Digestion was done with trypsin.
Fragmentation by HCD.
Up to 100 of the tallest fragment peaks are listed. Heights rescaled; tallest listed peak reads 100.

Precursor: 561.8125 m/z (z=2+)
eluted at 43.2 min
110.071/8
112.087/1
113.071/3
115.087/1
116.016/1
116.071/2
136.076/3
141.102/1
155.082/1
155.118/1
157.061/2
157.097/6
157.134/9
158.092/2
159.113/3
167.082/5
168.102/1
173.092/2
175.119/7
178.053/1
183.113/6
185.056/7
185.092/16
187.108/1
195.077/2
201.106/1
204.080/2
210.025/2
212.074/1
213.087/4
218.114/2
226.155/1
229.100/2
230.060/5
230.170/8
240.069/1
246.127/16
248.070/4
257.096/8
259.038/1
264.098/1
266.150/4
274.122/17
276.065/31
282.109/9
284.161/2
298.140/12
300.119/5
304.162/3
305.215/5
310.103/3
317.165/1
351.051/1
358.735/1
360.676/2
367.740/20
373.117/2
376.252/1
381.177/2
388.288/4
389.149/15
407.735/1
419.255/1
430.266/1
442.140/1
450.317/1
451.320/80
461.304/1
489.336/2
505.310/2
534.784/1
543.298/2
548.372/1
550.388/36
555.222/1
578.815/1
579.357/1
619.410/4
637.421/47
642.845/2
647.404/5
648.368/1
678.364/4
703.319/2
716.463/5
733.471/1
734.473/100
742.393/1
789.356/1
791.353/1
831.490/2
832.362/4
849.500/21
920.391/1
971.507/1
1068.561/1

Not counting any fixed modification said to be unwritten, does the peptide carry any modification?
Yes. The peptide carries the following: carbamidomethylation on C2 and a TMTpro tag on K7.

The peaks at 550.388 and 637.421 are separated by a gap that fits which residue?
The gap is 87.033, which matches serine (S), residue mass 87.032.

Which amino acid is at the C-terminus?
Lysine, symbol K.

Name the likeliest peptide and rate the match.
LC[Carbamidomethyl]DPSVK[TMTpro], probability 0.95

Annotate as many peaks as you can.
PS-28 internal	157.097
SV-28 internal	159.113
PS-18 internal	167.082
PS internal	185.092
SV internal	187.108
DP internal	213.087
a(2)	246.127
C[Carbamidomethyl]D-28 internal	248.070
PSV-18 internal	266.150
b(2)	274.122
C[Carbamidomethyl]D internal	276.065
DPS-18 internal	282.109
PSV internal	284.161
DPS internal	300.119
cleaved tag	305.215
y(4)-18(2+)	358.735
y(4)(2+)	367.740
C[Carbamidomethyl]DP internal	373.117
b(3)	389.149
y(1)	451.320
y(2)	550.388
b(5)-18	555.222
y(3)-18	619.410
y(3)	637.421
y(4)-18	716.463
y(4)	734.473
y(5)-18	831.490
y(5)	849.500

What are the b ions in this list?
b2 and b3.

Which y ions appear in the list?
y1, y2, y3, y4 and y5.

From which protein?
Mitochondrial amidoxime reducing component 2 (Mtarc2, Q922Q1, Mus musculus), residues 300 to 306 (other genes whose proteins hold it: 1).

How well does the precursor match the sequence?
With a calculated m/z of 561.8110, the error comes to +2.6 ppm.